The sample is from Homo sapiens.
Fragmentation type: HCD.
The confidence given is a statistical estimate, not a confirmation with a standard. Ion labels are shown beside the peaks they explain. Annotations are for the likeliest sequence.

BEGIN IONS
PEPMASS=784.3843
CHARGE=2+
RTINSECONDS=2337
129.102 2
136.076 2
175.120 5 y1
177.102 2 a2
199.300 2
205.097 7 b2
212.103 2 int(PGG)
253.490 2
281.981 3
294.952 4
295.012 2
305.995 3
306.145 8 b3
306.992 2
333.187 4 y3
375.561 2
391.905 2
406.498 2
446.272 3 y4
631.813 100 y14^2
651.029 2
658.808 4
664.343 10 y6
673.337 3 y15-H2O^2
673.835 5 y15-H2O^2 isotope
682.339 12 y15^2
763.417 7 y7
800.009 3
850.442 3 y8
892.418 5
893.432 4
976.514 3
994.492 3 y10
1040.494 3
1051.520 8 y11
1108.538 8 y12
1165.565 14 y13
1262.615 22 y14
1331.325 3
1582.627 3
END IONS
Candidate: GFTPGGGGSSVSMIASR
Est. probability: 0.99
Other contenders: none close
Monoisotopic mass: 1566.7460 Da | Explained intensity: 80% | Protein's organism: Homo sapiens | Precursor neutral mass: 1566.754 Da | Order not shown by the fragments: G1-F2, G8-S9, S12-M13, A15-S16